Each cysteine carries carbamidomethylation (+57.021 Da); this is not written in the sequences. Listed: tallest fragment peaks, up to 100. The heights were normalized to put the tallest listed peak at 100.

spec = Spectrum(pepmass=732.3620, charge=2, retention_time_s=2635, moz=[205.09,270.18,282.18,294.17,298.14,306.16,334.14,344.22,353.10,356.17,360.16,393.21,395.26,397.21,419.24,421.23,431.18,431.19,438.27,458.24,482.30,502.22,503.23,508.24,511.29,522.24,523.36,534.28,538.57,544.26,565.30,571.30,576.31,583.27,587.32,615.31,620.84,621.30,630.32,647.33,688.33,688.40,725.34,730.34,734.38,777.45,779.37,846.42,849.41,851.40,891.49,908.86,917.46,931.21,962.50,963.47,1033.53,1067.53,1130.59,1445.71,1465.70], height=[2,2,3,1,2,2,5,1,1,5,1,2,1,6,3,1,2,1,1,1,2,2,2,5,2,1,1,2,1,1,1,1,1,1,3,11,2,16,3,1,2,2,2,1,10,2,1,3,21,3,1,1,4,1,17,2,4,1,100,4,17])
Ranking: {"FGEPALDLSDIMR": 0.70, "FGEPALDLSDLMR": 0.30}
I/L variants: identical fragment masses.
Neutral mass: 1462.709 Da
Peak annotations (best match): {"y2": 306.16, "y3": 419.24, "y4": 534.28, "y5": 621.30, "y6": 734.38, "y7": 849.41, "y8": 962.50, "y9": 1033.53, "y10": 1130.59, "y11++": 630.32, "b2": 205.09, "b3": 334.14, "b4": 431.19, "b5": 502.22, "b6": 615.31, "b7": 730.34, "a6": 587.32, "internal-EPA": 298.14, "internal-PALD": 397.21, "internal-DLSD": 431.18}

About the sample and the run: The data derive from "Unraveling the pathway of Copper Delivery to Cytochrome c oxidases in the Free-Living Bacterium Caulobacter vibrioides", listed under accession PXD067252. Derived from Caulobacter vibrioides NA1000. Sample conditions: strain: NA1000; material: whole cells. Proteolysis was carried out with trypsin. The mass spectrometer used for acquisition was timsTOF Pro.